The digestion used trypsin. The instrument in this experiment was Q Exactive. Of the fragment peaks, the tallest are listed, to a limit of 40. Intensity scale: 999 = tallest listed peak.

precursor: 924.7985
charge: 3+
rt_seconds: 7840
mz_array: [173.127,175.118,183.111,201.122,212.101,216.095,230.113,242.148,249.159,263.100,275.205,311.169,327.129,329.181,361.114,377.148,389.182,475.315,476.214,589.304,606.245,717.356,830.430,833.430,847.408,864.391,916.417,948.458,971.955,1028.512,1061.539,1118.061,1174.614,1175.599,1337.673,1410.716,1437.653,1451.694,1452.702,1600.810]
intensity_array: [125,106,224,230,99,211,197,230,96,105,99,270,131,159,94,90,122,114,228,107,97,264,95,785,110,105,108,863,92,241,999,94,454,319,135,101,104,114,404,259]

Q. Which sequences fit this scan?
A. VTQM[+15.9949]LQISQQFDYIIDGGEDSLKK
Probability correct: 0.99

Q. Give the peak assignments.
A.
y10: 1061.539
y9: 948.458
y8: 833.430
y11: 1174.614
y13: 1452.702
b3-18: 311.169
b6: 717.356
y18^2: 1028.512
int(LQ): 242.148
b2: 201.122
b4: 476.214
b2-18: 183.111
int(SQ): 216.095
int(TQ): 230.113
b3: 329.181
y12: 1337.673
a2: 173.127
int(QM[+15.9949]L): 389.182
y4: 475.315
b5: 589.304
int(FD): 263.100
y2: 275.205
int(TQ-18): 212.101
b7: 830.430
y17^2: 971.955
int(TQM[+15.9949]): 377.148

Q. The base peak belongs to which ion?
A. m/z 1061.539 is assigned as y10, that is, the last 10 residues (IDGGEDSLKK), charge 1+.